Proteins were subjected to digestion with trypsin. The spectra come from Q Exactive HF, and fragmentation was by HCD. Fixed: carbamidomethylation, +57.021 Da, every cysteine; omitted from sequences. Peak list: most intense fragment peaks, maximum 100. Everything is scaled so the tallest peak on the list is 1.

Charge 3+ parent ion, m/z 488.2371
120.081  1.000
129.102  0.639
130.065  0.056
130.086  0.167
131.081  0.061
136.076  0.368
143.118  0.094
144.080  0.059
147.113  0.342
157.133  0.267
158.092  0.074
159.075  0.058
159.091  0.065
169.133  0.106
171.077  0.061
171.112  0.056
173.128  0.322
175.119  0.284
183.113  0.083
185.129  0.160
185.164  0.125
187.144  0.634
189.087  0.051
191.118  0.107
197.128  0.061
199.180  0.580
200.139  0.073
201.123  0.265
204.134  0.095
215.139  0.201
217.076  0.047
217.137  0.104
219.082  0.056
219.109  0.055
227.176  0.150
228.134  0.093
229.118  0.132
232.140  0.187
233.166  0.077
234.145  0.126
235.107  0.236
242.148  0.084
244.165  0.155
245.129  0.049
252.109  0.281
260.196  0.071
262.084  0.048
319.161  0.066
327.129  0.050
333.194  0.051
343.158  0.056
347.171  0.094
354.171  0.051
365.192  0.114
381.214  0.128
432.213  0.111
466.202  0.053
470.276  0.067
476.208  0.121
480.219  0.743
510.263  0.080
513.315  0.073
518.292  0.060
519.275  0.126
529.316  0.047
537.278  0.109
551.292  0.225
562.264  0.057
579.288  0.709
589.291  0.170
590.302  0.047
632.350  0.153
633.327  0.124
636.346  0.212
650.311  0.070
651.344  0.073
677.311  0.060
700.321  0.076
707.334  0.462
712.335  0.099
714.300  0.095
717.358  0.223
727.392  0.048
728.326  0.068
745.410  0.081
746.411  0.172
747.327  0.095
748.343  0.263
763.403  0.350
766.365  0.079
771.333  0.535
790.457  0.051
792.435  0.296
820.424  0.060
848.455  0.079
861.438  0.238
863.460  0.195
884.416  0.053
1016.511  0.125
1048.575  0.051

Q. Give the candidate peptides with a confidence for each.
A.
1) HNIDVLGGM[+15.9949]EFSK [0.99]

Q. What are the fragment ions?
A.
imm. F: 120.08
y(1)-H2O: 129.10
y(1)-NH3: 130.09
y(1): 147.11
int. LGG: 228.13
y(2): 234.15
b(2): 252.11
int. GGM[+15.9949]: 262.08
int. NID: 343.16
b(3): 365.19
y(3): 381.21
b(4): 480.22
a(5): 551.29
b(5)-NH3: 562.26
b(5): 579.29
y(6)-CH4SO: 650.31
y(7)-CH4SO: 707.33
y(7): 771.33
y(8)-CH4SO: 820.42
y(8): 884.42